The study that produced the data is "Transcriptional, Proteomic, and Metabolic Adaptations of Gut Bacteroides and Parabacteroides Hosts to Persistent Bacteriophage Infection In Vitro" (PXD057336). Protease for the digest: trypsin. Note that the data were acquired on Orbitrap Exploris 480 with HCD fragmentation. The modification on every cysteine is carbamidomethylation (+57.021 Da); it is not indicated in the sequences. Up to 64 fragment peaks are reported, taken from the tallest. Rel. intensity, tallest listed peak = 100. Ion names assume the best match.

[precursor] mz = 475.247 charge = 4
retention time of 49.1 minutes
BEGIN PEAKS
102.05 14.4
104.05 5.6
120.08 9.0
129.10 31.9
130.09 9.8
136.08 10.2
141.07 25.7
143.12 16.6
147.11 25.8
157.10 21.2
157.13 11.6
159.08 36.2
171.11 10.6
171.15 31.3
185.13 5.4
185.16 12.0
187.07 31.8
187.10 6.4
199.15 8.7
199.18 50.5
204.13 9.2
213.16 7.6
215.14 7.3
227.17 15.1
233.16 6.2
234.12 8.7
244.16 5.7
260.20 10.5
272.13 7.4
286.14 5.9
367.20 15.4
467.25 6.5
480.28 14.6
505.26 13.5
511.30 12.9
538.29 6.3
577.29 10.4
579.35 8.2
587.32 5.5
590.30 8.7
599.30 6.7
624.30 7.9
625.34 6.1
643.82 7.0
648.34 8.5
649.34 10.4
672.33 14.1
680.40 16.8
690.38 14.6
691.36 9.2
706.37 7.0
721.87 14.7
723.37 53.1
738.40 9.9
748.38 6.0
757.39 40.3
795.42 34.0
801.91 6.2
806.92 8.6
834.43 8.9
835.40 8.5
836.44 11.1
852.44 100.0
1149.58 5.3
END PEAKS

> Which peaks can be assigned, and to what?
y1 +K at 147.11 | y2 +L at 260.20 | y6 at 748.38 | y10 at 1149.58 | y11(2+) +H at 643.82 | y12(2+) +G at 672.33 | y13(2+) +V at 721.87 | y14(2+) +A at 757.39 | y14(3+) at 505.26 | y15(2+) +V at 806.92 | y15(3+) at 538.29 | b2 +GE at 187.07 | b3 +V at 286.14 | y1-H2O at 129.10 | y1-NH3 at 130.09 | b4-H2O at 367.20 | a2 at 159.08 | immonium E at 102.05 | immonium M at 104.05

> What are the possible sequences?
GEVVAVGHGTKDEEMVLK, near certain, 99%

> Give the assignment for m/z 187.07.
At m/z 187.07: b2, corresponding to the first 2 residues (GE), charge 1+.

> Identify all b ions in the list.
b2 and b3.